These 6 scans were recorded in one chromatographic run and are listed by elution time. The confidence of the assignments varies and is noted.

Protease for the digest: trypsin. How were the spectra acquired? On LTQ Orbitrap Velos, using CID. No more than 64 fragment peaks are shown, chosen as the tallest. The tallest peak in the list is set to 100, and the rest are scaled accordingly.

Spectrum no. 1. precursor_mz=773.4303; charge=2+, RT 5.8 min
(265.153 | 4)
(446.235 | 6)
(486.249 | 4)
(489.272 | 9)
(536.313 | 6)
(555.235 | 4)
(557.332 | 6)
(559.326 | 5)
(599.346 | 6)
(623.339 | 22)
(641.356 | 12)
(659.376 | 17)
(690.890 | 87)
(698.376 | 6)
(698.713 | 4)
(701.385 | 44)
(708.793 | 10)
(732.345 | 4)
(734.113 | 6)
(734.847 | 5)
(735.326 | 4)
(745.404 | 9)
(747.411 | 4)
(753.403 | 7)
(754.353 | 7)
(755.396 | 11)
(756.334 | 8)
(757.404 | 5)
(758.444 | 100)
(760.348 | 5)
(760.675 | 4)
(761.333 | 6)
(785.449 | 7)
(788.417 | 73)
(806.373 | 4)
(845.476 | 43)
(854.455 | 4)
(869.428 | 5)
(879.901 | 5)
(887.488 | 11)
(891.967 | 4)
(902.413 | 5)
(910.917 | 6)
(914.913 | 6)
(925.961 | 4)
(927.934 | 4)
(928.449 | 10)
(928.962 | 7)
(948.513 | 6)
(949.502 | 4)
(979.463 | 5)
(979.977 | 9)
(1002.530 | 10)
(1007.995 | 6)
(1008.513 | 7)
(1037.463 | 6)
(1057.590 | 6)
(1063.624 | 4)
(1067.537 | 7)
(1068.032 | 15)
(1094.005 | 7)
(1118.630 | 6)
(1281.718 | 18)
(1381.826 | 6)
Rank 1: no reliable match
Neutral mass: 1544.846 Da

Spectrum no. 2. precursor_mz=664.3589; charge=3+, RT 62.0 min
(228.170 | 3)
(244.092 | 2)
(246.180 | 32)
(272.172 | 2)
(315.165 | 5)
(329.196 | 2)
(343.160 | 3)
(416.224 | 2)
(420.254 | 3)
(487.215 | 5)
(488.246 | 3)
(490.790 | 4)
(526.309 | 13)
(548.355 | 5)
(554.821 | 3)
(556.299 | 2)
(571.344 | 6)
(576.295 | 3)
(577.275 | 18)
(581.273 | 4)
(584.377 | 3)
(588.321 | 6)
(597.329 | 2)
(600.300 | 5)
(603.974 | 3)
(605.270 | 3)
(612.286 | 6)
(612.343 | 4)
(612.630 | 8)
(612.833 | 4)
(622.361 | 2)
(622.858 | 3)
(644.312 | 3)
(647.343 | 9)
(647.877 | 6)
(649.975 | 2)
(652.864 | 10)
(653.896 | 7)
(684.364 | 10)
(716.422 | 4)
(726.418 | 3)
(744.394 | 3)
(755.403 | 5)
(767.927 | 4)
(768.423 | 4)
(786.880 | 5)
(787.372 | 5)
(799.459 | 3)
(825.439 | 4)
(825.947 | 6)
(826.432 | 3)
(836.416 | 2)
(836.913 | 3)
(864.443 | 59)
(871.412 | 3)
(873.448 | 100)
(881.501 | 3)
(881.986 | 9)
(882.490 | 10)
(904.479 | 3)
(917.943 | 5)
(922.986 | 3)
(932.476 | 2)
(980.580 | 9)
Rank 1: EVLDYAKKN[+0.9840]NVQ[+0.9840]IIDVK
ID confidence: 30%
Alternatives: EVLDYAKKNN[+0.9840]VQ[+0.9840]IIDVK - 20%; something unlisted - 50%
The site of the modification is ambiguous.
Neutral mass: 1990.055 Da
Fragment assignments for the leading candidate:
(228.170 | 3) [y2-H2O+]
(244.092 | 2) [?]
(246.180 | 32) [y2+]
(272.172 | 2) [?]
(315.165 | 5) [?]
(329.196 | 2) [?]
(343.160 | 3) [internal NVQ[+0.9840]]
(416.224 | 2) [?]
(420.254 | 3) [?]
(487.215 | 5) [?]
(488.246 | 3) [?]
(490.790 | 4) [?]
(526.309 | 13) [?]
(548.355 | 5) [?]
(554.821 | 3) [?]
(556.299 | 2) [?]
(571.344 | 6) [?]
(576.295 | 3) [?]
(577.275 | 18) [?]
(581.273 | 4) [?]
(584.377 | 3) [?]
(588.321 | 6) [y15+++]
(597.329 | 2) [?]
(600.300 | 5) [?]
(603.974 | 3) [?]
(605.270 | 3) [?]
(612.286 | 6) [?]
(612.343 | 4) [?]
(612.630 | 8) [?]
(612.833 | 4) [?]
(622.361 | 2) [?]
(622.858 | 3) [?]
(644.312 | 3) [?]
(647.343 | 9) [?]
(647.877 | 6) [?]
(649.975 | 2) [?]
(652.864 | 10) [?]
(653.896 | 7) [?]
(684.364 | 10) [?]
(716.422 | 4) [y6+]
(726.418 | 3) [?]
(744.394 | 3) [?]
(755.403 | 5) [?]
(767.927 | 4) [y13++]
(768.423 | 4) [y13++ iso1]
(786.880 | 5) [?]
(787.372 | 5) [?]
(799.459 | 3) [?]
(825.439 | 4) [y14++]
(825.947 | 6) [y14++ iso1]
(826.432 | 3) [?]
(836.416 | 2) [?]
(836.913 | 3) [?]
(864.443 | 59) [b15-H2O++]
(871.412 | 3) [?]
(873.448 | 100) [b15++]
(881.501 | 3) [?]
(881.986 | 9) [y15++]
(882.490 | 10) [y15++ iso1]
(904.479 | 3) [?]
(917.943 | 5) [?]
(922.986 | 3) [b16++]
(932.476 | 2) [?]
(980.580 | 9) [?]

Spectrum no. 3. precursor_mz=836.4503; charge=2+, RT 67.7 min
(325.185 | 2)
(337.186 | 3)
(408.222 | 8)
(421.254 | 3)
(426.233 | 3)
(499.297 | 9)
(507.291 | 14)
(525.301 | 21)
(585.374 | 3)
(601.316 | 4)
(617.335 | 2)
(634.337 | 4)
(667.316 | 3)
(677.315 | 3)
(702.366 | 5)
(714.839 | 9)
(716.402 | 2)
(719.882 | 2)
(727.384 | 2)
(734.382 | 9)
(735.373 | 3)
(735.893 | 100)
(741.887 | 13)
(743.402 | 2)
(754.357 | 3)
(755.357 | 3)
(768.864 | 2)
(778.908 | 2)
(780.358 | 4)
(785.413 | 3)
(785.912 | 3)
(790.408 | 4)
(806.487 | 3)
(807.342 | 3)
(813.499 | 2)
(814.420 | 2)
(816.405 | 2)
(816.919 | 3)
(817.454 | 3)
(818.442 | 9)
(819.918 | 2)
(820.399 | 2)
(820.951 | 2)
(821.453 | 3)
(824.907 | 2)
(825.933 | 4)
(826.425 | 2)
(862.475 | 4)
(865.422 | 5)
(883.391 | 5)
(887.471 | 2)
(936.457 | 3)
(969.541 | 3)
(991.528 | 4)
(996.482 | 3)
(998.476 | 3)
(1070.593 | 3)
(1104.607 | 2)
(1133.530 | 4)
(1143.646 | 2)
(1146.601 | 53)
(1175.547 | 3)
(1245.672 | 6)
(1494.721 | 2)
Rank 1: SLPGAVPLAYTPEEVK at M+1
ID confidence: 90%
Elemental formula: C77H123N17O24
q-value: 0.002
Neutral mass: 1670.886 Da (M+1 peak)
Fragment assignments:
(325.185 | 2) [internal PGAV]
(337.186 | 3) [b4-H2O+]
(408.222 | 8) [b5-H2O+]
(421.254 | 3) [?]
(426.233 | 3) [b5+]
(499.297 | 9) [?]
(507.291 | 14) [b6-H2O+]
(525.301 | 21) [b6+]
(585.374 | 3) [?]
(601.316 | 4) [y5+]
(617.335 | 2) [?]
(634.337 | 4) [?]
(667.316 | 3) [?]
(677.315 | 3) [?]
(702.366 | 5) [y6+]
(714.839 | 9) [?]
(716.402 | 2) [?]
(719.882 | 2) [?]
(727.384 | 2) [y14-NH3++]
(734.382 | 9) [?]
(735.373 | 3) [?]
(735.893 | 100) [y14++]
(741.887 | 13) [?]
(743.402 | 2) [?]
(754.357 | 3) [?]
(755.357 | 3) [?]
(768.864 | 2) [?]
(778.908 | 2) [?]
(780.358 | 4) [?]
(785.413 | 3) [?]
(785.912 | 3) [?]
(790.408 | 4) [?]
(806.487 | 3) [b9+]
(807.342 | 3) [?]
(813.499 | 2) [?]
(814.420 | 2) [?]
(816.405 | 2) [?]
(816.919 | 3) [?]
(817.454 | 3) [?]
(818.442 | 9) [?]
(819.918 | 2) [?]
(820.399 | 2) [?]
(820.951 | 2) [?]
(821.453 | 3) [?]
(824.907 | 2) [?]
(825.933 | 4) [?]
(826.425 | 2) [?]
(862.475 | 4) [?]
(865.422 | 5) [y7+]
(883.391 | 5) [?]
(887.471 | 2) [?]
(936.457 | 3) [y8+]
(969.541 | 3) [b10+]
(991.528 | 4) [?]
(996.482 | 3) [?]
(998.476 | 3) [?]
(1070.593 | 3) [b11+]
(1104.607 | 2) [?]
(1133.530 | 4) [?]
(1143.646 | 2) [?]
(1146.601 | 53) [y10+]
(1175.547 | 3) [?]
(1245.672 | 6) [y11+]
(1494.721 | 2) [?]

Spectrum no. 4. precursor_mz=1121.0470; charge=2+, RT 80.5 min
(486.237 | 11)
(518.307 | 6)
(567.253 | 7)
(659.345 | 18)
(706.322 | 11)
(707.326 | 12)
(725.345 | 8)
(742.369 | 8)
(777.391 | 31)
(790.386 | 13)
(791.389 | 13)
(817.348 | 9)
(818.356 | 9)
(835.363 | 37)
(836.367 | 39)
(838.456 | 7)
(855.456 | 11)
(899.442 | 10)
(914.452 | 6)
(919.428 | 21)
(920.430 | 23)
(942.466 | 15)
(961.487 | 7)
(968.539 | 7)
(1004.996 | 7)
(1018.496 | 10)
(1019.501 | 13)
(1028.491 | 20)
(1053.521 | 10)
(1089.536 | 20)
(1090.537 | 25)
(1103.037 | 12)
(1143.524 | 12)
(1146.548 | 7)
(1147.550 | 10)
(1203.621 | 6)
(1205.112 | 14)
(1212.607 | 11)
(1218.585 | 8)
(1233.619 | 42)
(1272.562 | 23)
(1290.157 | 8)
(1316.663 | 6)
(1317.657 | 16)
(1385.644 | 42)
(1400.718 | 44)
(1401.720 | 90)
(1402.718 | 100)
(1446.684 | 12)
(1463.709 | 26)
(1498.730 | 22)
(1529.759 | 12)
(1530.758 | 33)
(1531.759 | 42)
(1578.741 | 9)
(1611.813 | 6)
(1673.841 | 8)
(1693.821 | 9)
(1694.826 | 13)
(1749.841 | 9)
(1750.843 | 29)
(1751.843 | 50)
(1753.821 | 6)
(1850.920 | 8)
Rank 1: AGLDSANLIIEDNHPIFTYH at M+1
ID confidence: 90%
Elemental formula: C101H150N26O32
Neutral mass: 2240.079 Da (M+1 peak)
Fragment assignments:
(486.237 | 11) [?]
(518.307 | 6) [?]
(567.253 | 7) [y4+]
(659.345 | 18) [?]
(706.322 | 11) [?]
(707.326 | 12) [?]
(725.345 | 8) [b8-NH3+]
(742.369 | 8) [b8+]
(777.391 | 31) [y6+]
(790.386 | 13) [?]
(791.389 | 13) [?]
(817.348 | 9) [?]
(818.356 | 9) [?]
(835.363 | 37) [?]
(836.367 | 39) [?]
(838.456 | 7) [?]
(855.456 | 11) [b9+]
(899.442 | 10) [?]
(914.452 | 6) [y7+]
(919.428 | 21) [?]
(920.430 | 23) [?]
(942.466 | 15) [y16++]
(961.487 | 7) [b18++]
(968.539 | 7) [b10+]
(1004.996 | 7) [?]
(1018.496 | 10) [?]
(1019.501 | 13) [?]
(1028.491 | 20) [y8+]
(1053.521 | 10) [?]
(1089.536 | 20) [?]
(1090.537 | 25) [?]
(1103.037 | 12) [?]
(1143.524 | 12) [y9+]
(1146.548 | 7) [?]
(1147.550 | 10) [?]
(1203.621 | 6) [?]
(1205.112 | 14) [?]
(1212.607 | 11) [b12+]
(1218.585 | 8) [?]
(1233.619 | 42) [?]
(1272.562 | 23) [y10+]
(1290.157 | 8) [?]
(1316.663 | 6) [?]
(1317.657 | 16) [?]
(1385.644 | 42) [y11+]
(1400.718 | 44) [?]
(1401.720 | 90) [?]
(1402.718 | 100) [?]
(1446.684 | 12) [b14-NH3+]
(1463.709 | 26) [b14+]
(1498.730 | 22) [y12+]
(1529.759 | 12) [?]
(1530.758 | 33) [?]
(1531.759 | 42) [?]
(1578.741 | 9) [?]
(1611.813 | 6) [y13+]
(1673.841 | 8) [b16+]
(1693.821 | 9) [?]
(1694.826 | 13) [?]
(1749.841 | 9) [?]
(1750.843 | 29) [?]
(1751.843 | 50) [?]
(1753.821 | 6) [?]
(1850.920 | 8) [?]

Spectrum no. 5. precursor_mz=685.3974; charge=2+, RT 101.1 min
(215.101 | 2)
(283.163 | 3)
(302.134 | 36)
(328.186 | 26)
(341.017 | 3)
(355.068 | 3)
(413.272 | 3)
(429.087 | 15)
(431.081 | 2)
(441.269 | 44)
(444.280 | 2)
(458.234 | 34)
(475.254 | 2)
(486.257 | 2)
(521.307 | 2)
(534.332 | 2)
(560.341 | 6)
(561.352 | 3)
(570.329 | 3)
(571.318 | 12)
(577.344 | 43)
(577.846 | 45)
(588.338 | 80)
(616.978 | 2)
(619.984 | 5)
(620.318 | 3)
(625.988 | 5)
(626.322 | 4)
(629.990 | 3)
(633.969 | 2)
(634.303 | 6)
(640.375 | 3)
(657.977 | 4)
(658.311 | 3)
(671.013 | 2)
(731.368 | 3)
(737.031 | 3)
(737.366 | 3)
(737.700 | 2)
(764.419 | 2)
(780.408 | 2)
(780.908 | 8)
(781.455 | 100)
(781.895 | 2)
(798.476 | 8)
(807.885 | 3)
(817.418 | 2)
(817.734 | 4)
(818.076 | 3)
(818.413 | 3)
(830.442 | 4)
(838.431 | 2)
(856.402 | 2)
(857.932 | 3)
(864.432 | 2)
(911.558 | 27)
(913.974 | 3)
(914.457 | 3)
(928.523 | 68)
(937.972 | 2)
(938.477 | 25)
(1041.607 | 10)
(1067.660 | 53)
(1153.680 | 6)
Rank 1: DVLLFPLLRPDA at M+1
ID confidence: 99%
Elemental formula: C65H105N15O17
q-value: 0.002
Neutral mass: 1368.780 Da (M+1 peak)
Fragment assignments:
(215.101 | 2) [b2+]
(283.163 | 3) [?]
(302.134 | 36) [y3+]
(328.186 | 26) [b3+]
(341.017 | 3) [?]
(355.068 | 3) [?]
(413.272 | 3) [a4+]
(429.087 | 15) [?]
(431.081 | 2) [?]
(441.269 | 44) [b4+]
(444.280 | 2) [?]
(458.234 | 34) [y4+]
(475.254 | 2) [?]
(486.257 | 2) [?]
(521.307 | 2) [y9++]
(534.332 | 2) [b9++]
(560.341 | 6) [a5+]
(561.352 | 3) [?]
(570.329 | 3) [b5-H2O+]
(571.318 | 12) [y5+]
(577.344 | 43) [?]
(577.846 | 45) [y10++]
(588.338 | 80) [b5+]
(616.978 | 2) [?]
(619.984 | 5) [?]
(620.318 | 3) [?]
(625.988 | 5) [?]
(626.322 | 4) [?]
(629.990 | 3) [?]
(633.969 | 2) [?]
(634.303 | 6) [?]
(640.375 | 3) [b11++]
(657.977 | 4) [?]
(658.311 | 3) [?]
(671.013 | 2) [?]
(731.368 | 3) [?]
(737.031 | 3) [?]
(737.366 | 3) [?]
(737.700 | 2) [?]
(764.419 | 2) [?]
(780.408 | 2) [?]
(780.908 | 8) [?]
(781.455 | 100) [y7+]
(781.895 | 2) [?]
(798.476 | 8) [b7+]
(807.885 | 3) [?]
(817.418 | 2) [?]
(817.734 | 4) [?]
(818.076 | 3) [?]
(818.413 | 3) [?]
(830.442 | 4) [?]
(838.431 | 2) [?]
(856.402 | 2) [?]
(857.932 | 3) [?]
(864.432 | 2) [?]
(911.558 | 27) [b8+]
(913.974 | 3) [?]
(914.457 | 3) [?]
(928.523 | 68) [y8+]
(937.972 | 2) [?]
(938.477 | 25) [?]
(1041.607 | 10) [y9+]
(1067.660 | 53) [b9+]
(1153.680 | 6) [?]

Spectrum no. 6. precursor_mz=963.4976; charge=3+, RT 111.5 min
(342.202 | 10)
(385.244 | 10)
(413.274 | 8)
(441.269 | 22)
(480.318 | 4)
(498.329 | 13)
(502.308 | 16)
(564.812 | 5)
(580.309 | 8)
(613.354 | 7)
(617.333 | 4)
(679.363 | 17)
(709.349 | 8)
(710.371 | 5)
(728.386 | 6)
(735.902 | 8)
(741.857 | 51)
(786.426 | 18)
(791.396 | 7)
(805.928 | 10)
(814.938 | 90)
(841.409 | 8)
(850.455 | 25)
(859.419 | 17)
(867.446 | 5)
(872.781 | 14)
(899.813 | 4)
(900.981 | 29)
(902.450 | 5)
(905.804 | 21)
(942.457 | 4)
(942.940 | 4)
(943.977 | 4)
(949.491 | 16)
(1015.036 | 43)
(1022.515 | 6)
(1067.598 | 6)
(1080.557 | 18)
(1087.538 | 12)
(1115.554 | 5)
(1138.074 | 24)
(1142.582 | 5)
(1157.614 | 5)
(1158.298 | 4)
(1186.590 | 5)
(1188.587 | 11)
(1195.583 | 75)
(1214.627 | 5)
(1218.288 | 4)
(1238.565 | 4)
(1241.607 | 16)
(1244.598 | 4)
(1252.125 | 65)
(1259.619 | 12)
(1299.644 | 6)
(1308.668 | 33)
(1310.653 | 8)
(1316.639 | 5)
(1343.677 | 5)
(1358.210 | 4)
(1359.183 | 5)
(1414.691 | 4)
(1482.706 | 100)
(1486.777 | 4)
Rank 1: TAVILDDMIDTAGTITQGAQAAIDAGAKR at M+1
ID confidence: 99%
Elemental formula: C121H207N35O44S
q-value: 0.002
Neutral mass: 2887.471 Da (M+1 peak)
Fragment assignments:
(342.202 | 10) [internal ILD]
(385.244 | 10) [b4+]
(413.274 | 8) [?]
(441.269 | 22) [internal VILD]
(480.318 | 4) [b5-H2O+]
(498.329 | 13) [b5+]
(502.308 | 16) [y5+]
(564.812 | 5) [y12++]
(580.309 | 8) [?]
(613.354 | 7) [b6+]
(617.333 | 4) [y6+]
(679.363 | 17) [y14++]
(709.349 | 8) [?]
(710.371 | 5) [b7-H2O+]
(728.386 | 6) [b7+]
(735.902 | 8) [y15++]
(741.857 | 51) [?]
(786.426 | 18) [y16++]
(791.396 | 7) [?]
(805.928 | 10) [y17-H2O++]
(814.938 | 90) [y17++]
(841.409 | 8) [b8-H2O+]
(850.455 | 25) [y18++]
(859.419 | 17) [b8+]
(867.446 | 5) [?]
(872.781 | 14) [y26+++]
(899.813 | 4) [?]
(900.981 | 29) [y19++]
(902.450 | 5) [?]
(905.804 | 21) [y27+++]
(942.457 | 4) [?]
(942.940 | 4) [?]
(943.977 | 4) [?]
(949.491 | 16) [y20-H2O++]
(1015.036 | 43) [y21++]
(1022.515 | 6) [?]
(1067.598 | 6) [?]
(1080.557 | 18) [y22++]
(1087.538 | 12) [b10+]
(1115.554 | 5) [?]
(1138.074 | 24) [y23++]
(1142.582 | 5) [?]
(1157.614 | 5) [?]
(1158.298 | 4) [?]
(1186.590 | 5) [?]
(1188.587 | 11) [b11+]
(1195.583 | 75) [y24++]
(1214.627 | 5) [?]
(1218.288 | 4) [?]
(1238.565 | 4) [?]
(1241.607 | 16) [b12-H2O+]
(1244.598 | 4) [?]
(1252.125 | 65) [y25++]
(1259.619 | 12) [b12+]
(1299.644 | 6) [?]
(1308.668 | 33) [y26++]
(1310.653 | 8) [?]
(1316.639 | 5) [b13+]
(1343.677 | 5) [?]
(1358.210 | 4) [y27++]
(1359.183 | 5) [?]
(1414.691 | 4) [?]
(1482.706 | 100) [?]
(1486.777 | 4) [?]